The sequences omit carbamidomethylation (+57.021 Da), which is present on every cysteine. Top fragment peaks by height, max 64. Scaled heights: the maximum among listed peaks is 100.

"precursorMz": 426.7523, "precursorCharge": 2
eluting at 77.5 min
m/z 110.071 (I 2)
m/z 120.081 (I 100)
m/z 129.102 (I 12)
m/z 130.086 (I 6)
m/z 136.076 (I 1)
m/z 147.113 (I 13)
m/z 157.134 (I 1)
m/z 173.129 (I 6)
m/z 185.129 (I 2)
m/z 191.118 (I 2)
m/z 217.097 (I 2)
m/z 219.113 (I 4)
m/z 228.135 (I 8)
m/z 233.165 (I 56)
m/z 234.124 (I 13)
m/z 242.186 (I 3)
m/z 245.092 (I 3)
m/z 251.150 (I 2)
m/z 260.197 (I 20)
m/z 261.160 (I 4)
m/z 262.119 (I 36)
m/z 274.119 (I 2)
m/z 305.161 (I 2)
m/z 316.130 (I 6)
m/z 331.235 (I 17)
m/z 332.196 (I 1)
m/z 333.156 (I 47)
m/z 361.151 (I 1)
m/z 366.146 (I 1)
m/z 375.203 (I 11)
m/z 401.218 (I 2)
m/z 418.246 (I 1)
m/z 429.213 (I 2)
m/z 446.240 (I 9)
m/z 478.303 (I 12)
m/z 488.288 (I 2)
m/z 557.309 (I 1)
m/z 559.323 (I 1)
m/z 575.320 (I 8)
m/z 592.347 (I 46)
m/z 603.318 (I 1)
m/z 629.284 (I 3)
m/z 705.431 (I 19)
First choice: FINFALK
Reliability: 99%
Modifications: none
Monoisotopic mass: 851.4905 Da
Residues the ladder does not order: none
Fragment matches: imm(F) = 120.081 | y1-18 = 129.102 | y1-17 = 130.086 | y1 = 147.113 | int. AL-28 = 157.134 | int. AL = 185.129 | int. FA-28 = 191.118 | int. FA = 219.113 | int. IN = 228.135 | a2 = 233.165 | int. NF-28 = 234.124 | y2-18 = 242.186 | y2 = 260.197 | b2 = 261.160 | int. NF = 262.119 | y3 = 331.235 | int. FAL = 332.196 | int. NFA = 333.156 | b3 = 375.203 | int. INFA = 446.240 | y4 = 478.303 | y5-17 = 575.320 | y5 = 592.347 | y6 = 705.431

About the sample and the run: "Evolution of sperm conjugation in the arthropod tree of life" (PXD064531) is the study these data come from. Conditions of this sample: organism: Cuerna striata; material: spermatostyles (pooled from several males); extract: SDS-PAGE gel slice, in-gel tryptic digest; fraction: gel slice 3. Cleavage enzyme: trypsin. The data come from Orbitrap Fusion Lumos.